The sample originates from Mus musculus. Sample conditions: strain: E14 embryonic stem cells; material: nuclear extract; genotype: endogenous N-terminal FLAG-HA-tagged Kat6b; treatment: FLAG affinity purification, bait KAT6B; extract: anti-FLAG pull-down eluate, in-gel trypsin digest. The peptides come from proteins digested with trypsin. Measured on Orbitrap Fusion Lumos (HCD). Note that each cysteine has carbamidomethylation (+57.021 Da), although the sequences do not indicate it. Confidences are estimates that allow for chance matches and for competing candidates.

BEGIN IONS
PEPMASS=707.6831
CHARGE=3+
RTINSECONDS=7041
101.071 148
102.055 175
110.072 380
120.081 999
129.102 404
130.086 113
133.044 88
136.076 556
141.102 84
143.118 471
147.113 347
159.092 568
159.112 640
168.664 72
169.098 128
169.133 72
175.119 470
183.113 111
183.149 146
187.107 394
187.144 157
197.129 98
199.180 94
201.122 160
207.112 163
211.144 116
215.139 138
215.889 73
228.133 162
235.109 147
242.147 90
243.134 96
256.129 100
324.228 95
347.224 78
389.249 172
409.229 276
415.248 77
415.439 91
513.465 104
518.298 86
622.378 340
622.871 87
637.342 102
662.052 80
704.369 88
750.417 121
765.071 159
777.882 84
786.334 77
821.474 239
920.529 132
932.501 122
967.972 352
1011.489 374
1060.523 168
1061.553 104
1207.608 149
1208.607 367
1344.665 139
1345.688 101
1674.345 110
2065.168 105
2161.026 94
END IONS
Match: VSSFENLHFENLWETLR
Reliability: 99%
Not ruled out: none in contention
Mods: none | Theoretical neutral mass: 2120.0327 Da | Precursor mass error: -2.5 ppm | Explained intensity: 52% | Backbone bonds with an ion: 10 of 16 | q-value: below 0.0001 | Species: Mus musculus | Neutral mass: 2120.027 Da | Order taken from the database: S3-L7, E10-N11, T15-L16
What each peak is:
175.119	y1+
389.249	y3+
518.298	y4+
704.369	y5+
409.229	y6++
1060.523	y8+
1207.608	y9+
1344.665	y10+
967.972	y15++
1011.489	y16++
187.107	b2+
777.882	y12-NH3++
169.098	b2-H2O+
256.129	b3-H2O+
159.112	a2+
187.144	internal-TL-CO
197.129	internal-TL-H2O
207.112	internal-SF-CO
215.139	internal-TL
228.133	internal-NL
235.109	internal-SF
102.055	imm(E)
110.072	imm(H)
120.081	imm(F)
159.092	imm(W)